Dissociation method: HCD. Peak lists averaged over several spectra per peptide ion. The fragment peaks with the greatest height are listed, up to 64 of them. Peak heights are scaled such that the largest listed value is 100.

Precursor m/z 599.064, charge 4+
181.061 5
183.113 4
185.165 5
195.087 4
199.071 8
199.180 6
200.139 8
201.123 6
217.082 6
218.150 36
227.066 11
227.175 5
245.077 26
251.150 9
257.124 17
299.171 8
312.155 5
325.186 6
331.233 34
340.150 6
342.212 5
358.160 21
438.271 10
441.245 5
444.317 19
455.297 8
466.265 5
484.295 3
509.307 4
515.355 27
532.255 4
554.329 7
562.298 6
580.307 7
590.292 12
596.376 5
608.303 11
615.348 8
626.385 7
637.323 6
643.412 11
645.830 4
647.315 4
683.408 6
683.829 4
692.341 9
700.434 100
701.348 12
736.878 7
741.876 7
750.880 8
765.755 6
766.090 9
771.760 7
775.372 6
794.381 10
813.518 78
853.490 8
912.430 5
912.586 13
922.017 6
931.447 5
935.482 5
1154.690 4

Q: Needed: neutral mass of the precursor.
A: That works out to 2392.227 Da: (m/z − 1.00728) × 4.

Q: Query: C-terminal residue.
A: The residue is lysine (K).

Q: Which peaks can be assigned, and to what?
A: {"y_2+ +AK": 218.150, "y_3+ +L": 331.233, "y_4+ +L": 444.317, "y_5+ +A": 515.355, "y_6+ +Q": 643.412, "y_7+ +G": 700.434, "y_8+ +L": 813.518, "y_9+ +V": 912.586, "y_11+ +NQ": 1154.690, "b_2+ +ED": 245.077, "b_3+ +L": 358.160, "b_5+ +LH": 608.303, "y_2-H2O+": 200.139, "y_2-NH3+": 201.123, "y_6-NH3+": 626.385, "y_7-NH3+": 683.408, "b_2-H2O+": 227.066, "b_3-H2O+": 340.150, "b_5-H2O+": 590.292, "b_6-H2O+": 647.315, "b_8-H2O+": 775.372, "b_9-H2O+": 912.430, "b_13-H3PO4++": 692.341, "b_14-H3PO4++": 741.876, "a_2+": 217.082, "a_5+": 580.307, "int HG": 195.087, "int LL-CO": 199.180, "int LL": 227.175, "int LH": 251.150, "int GQA": 257.124, "int LGQ": 299.171}

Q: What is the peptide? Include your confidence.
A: EDLLHGGAHKT[Phospho]NQVLGQALLAK
Certainty: 0.99

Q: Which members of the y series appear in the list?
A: y2, y3, y4, y5, y6, y7, y8, y9 and y11.

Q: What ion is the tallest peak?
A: The ion at m/z 700.434 is y_7+, corresponding to the last 7 residues (GQALLAK), charge 1+.

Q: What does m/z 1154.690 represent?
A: It is y_11+ at m/z 1154.690: the last 11 residues (NQVLGQALLAK), charge 1+.